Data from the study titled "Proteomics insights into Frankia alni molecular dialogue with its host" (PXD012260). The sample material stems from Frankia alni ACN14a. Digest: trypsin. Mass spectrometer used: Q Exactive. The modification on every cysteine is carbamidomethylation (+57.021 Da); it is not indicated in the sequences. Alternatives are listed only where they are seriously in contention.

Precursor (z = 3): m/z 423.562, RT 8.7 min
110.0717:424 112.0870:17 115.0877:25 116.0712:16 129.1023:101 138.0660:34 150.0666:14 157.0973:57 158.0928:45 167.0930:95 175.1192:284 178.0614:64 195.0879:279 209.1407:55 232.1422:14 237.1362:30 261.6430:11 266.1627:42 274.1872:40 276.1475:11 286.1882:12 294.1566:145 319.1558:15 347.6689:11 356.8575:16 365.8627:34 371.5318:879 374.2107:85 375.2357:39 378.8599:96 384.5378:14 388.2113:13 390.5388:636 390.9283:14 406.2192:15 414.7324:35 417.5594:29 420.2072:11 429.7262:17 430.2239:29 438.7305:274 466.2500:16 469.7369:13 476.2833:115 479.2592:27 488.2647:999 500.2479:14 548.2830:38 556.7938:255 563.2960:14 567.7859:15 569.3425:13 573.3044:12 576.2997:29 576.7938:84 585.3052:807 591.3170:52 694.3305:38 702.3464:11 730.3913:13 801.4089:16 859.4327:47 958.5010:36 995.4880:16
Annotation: {"110.0717": "imm(H)", "112.0870": "imm(R-NH3)", "129.1023": "a2", "157.0973": "b2", "158.0928": "y1-NH3", "167.0930": "internal-GH-CO", "175.1192": "y1", "195.0879": "internal-GH", "209.1407": "internal-HV-CO", "237.1362": "internal-HV", "266.1627": "a3", "274.1872": "y2", "276.1475": "b3-H2O", "294.1566": "b3", "371.5318": "y9+++", "374.2107": "y6++", "375.2357": "y3", "390.5388": "y10+++", "417.5594": "prec-H2O+++", "429.7262": "y7-H2O++", "438.7305": "y7++", "476.2833": "y4", "479.2592": "y8-H2O++", "488.2647": "y8++", "500.2479": "internal-VERD", "548.2830": "y9-NH3++", "556.7938": "y9++", "573.3044": "y5-H2O", "576.2997": "y10-H2O++", "576.7938": "y10-NH3++", "585.3052": "y10++", "730.3913": "y6-NH3", "859.4327": "y7-NH3", "958.5010": "y8-NH3", "995.4880": "b9"}
Top hit: VGHVERDTTVR
Posterior probability: 99%
Modifications: none; Chemical formula: C52H89N19O18; Monoisotopic mass: 1267.6633 Da; Intensity explained: 90%; Backbone bonds with an ion: 9 of 10; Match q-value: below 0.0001; Neutral mass: 1267.664 Da; Order taken from the database: R6-D7